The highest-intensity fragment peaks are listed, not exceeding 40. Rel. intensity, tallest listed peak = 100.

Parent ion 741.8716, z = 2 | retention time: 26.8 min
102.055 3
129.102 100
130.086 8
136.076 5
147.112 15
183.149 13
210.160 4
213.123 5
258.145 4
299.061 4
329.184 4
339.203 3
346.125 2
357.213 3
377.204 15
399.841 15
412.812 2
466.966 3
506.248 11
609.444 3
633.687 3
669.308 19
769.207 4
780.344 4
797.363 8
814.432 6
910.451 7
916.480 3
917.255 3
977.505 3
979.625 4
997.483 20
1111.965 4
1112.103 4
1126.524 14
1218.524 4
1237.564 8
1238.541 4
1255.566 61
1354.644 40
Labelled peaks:
* 147.112 = y1 +K
* 377.204 = y3 +TE
* 506.248 = y4 +E
* 669.308 = y5 +Y
* 797.363 = y6 +Q
* 910.451 = y7 +L
* 997.483 = y8 +S
* 1126.524 = y9 +E
* 1255.566 = y10 +E
* 1354.644 = y11 +V
* 357.213 = b3 +KVE
* 814.432 = b7
* 977.505 = b8 +Y
* 129.102 = y1-H2O
* 130.086 = y1-NH3
* 258.145 = y2-H2O
* 780.344 = y6-NH3
* 1237.564 = y10-H2O
* 1238.541 = y10-NH3
* 210.160 = b2-H2O
* 339.203 = b3-H2O
* 329.184 = SLQ internal
* 346.125 = EES internal
* 102.055 = imm. E
* 136.076 = imm. Y
Proposed peptides: {"KVEESLQYETEK": "near certain"}
Chemical formula: C64H103N15O25
Error: +2.5 ppm
Matched intensity: 83%
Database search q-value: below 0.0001
Protein match: Putative thioredoxin-like protein (A0A3Q0KH02)
Residues: 210-221
Residues the ladder does not order: T10-E11

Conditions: Material from Schistosoma mansoni was analysed. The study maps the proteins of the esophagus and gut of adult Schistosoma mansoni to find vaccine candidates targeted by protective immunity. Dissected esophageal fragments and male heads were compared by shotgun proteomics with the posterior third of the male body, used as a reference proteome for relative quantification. Conditions of this sample: material: esophageal fragment; time: adult, 45 days after mouse infection. The sample was digested using trypsin.